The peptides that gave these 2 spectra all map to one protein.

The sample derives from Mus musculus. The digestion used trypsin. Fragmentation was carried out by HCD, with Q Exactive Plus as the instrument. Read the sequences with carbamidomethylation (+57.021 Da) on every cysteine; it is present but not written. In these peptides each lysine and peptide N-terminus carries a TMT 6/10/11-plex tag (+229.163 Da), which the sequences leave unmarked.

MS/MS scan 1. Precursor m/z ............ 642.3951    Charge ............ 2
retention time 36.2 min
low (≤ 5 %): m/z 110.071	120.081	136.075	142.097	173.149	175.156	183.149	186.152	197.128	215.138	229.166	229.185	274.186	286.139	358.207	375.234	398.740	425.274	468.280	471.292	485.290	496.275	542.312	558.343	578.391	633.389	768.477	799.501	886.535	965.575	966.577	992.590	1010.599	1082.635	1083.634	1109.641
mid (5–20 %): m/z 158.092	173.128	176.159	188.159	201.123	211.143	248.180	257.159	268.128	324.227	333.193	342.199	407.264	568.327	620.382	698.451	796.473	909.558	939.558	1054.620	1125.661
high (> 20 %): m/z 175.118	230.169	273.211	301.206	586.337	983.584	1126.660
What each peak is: {"175.118": "y1", "274.186": "y2", "375.234": "y3", "698.451": "y6", "799.501": "y7", "886.535": "y8", "983.584": "y9", "301.206": "b1", "485.290": "b3", "586.337": "b4", "796.473": "b6", "909.558": "b7", "1010.599": "b8", "158.092": "y1-NH3", "257.159": "y2-NH3", "358.207": "y3-NH3", "471.292": "y4-NH3", "965.575": "y9-H2O", "568.327": "b4-H2O", "992.590": "b8-H2O", "273.211": "a1", "558.343": "a4", "768.477": "a6", "633.389": "p-H2O++", "173.128": "int TV-CO", "183.149": "int PL-CO", "197.128": "int LT-H2O", "201.123": "int TV", "211.143": "int PL", "215.138": "int LT", "268.128": "int PST-H2O", "286.139": "int PST", "324.227": "int PLL", "425.274": "int TPLL", "496.275": "int PSTPL", "230.169": "tag ion"}
Interpretation: APSTPLLTVR (99%)

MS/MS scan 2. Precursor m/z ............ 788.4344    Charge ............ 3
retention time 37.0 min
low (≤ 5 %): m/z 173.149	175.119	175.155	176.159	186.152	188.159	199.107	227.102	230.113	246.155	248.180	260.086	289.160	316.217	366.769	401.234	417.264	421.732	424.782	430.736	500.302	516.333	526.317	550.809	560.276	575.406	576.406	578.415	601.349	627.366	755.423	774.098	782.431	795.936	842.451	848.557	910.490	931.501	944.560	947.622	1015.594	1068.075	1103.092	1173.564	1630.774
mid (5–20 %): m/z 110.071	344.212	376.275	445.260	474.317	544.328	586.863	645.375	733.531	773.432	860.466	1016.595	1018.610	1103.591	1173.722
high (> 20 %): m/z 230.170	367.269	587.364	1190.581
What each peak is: {"376.275": "y1", "733.531": "y2", "367.269": "y2++", "848.557": "y3", "424.782": "y3++", "947.622": "y4", "474.317": "y4++", "1173.722": "y6", "587.364": "y6++", "795.936": "y11++", "910.490": "y13++", "344.212": "b1", "445.260": "b2", "544.328": "b3", "645.375": "b4", "773.432": "b5", "860.466": "b6", "931.501": "b7", "1190.581": "b10", "1630.774": "b14", "526.317": "b3-H2O", "627.366": "b4-H2O", "755.423": "b5-H2O", "842.451": "b6-H2O", "1173.564": "b10-NH3", "316.217": "a1", "417.264": "a2", "516.333": "a3", "782.431": "p-H2O+++", "199.107": "int PE-CO", "227.102": "int PE", "230.113": "int TQ", "260.086": "int SGD", "230.170": "tag ion"}
Interpretation: NTVTQSASGDPEVDKK (99%)

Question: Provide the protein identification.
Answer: Eukaryotic translation initiation factor 2A (Eif2a, Q8BJW6).

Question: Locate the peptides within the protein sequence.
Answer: APSTPLLTVR (2-11), NTVTQSASGDPEVDKK (517-532).

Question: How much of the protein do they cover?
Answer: Coverage: 26 of 581 residues, 4%.